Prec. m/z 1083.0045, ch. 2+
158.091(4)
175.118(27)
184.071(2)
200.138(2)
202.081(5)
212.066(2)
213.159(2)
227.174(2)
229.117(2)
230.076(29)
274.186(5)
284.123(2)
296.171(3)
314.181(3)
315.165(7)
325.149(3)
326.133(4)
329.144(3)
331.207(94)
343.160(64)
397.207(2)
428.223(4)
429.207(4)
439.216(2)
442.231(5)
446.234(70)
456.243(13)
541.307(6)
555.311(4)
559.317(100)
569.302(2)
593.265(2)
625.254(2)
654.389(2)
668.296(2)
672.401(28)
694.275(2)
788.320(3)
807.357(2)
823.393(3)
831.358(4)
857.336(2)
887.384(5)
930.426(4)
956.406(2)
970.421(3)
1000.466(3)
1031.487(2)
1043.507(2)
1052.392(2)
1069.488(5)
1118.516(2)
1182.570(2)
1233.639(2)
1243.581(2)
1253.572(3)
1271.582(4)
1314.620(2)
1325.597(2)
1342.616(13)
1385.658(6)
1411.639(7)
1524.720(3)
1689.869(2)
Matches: {"NDIIVYDVDSHAC[+47.9847]IIDGVR": "90%"}
Molecular formula: C91H145N25O34S; Calculated monoisotopic mass: 2164.0106 Da; Bonds covered: 14 of 18; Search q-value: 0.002; From protein: 8-amino-7-oxononanoate synthase (Fjoh_2419, A5FH75); Protein positions: 130-148; Measured neutral mass: 2163.994 Da; Residues whose order the peaks leave open: N1-D2, Y6-D9
Fragment annotation:
- y(5), 559.32
- y(3), 331.21
- y(4), 446.23
- b(3), 343.16
- b(2), 230.08
- y(6), 672.40
- y(1), 175.12
- b(12), 1342.62
- b(4), 456.24
- a(3), 315.17
- y(5)-H2O, 541.31
- y(2), 274.19
- a(2), 202.08
- y(4)-NH3, 429.21
- y(4)-H2O, 428.22
- b(11), 1271.58
- b(3)-NH3, 326.13
- b(5), 555.31
- y(1)-NH3, 158.09
- y(3)-NH3, 314.18
- b(3)-H2O, 325.15
- y(7), 823.39
- b(11)-H2O, 1253.57
- y(9), 1031.49
- y(10), 1118.52
- internal IV, 213.16
- b(12)-NH3, 1325.60
- b(4)-NH3, 439.22
- internal II, 227.17
- internal DI, 229.12
- y(6)-H2O, 654.39
- a(12), 1314.62
- b(2)-H2O, 212.07

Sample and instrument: The biological source of the sample is Flavobacterium johnsoniae UW101. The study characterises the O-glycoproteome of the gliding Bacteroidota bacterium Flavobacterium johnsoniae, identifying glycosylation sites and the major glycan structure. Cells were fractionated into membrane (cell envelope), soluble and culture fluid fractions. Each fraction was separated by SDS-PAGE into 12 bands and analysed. Proteolysis: trypsin. Instrument = Orbitrap Fusion Lumos.